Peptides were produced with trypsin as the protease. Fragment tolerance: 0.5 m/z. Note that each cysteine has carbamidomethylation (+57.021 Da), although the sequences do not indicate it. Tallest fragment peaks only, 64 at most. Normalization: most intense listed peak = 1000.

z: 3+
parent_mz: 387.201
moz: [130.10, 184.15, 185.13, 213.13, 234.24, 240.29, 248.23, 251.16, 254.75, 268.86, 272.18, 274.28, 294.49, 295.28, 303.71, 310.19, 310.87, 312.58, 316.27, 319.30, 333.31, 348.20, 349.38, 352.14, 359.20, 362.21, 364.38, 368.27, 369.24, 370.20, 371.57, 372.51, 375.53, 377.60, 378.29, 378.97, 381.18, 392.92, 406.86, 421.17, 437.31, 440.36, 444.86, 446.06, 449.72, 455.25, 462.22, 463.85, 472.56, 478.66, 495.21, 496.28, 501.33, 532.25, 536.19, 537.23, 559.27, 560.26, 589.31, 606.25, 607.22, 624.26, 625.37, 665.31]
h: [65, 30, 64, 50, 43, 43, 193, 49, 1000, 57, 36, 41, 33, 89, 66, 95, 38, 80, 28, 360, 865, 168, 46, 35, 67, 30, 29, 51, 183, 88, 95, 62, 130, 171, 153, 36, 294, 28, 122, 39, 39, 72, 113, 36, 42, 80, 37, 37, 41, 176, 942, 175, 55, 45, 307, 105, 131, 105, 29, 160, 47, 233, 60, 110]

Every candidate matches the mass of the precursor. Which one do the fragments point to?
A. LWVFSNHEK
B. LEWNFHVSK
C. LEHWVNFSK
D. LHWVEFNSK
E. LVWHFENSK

(D)

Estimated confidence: 0.99
Peak labels: y4 = 495.21 | b5++ = 333.31 | b4 = 536.19 | prec-H2O+++ = 381.18 | y5 = 624.26 | y4++ = 248.23 | y4 iso1 = 496.28 | y3 = 348.20 | y5-H2O = 606.25 | b6++ = 406.86 | b5 = 665.31 | b4 iso1 = 537.23 | y5++ = 312.58 | y1-NH3 = 130.10 | y5 iso1 = 625.37 | b2 = 251.16 | b3 = 437.31 | y6++ = 362.21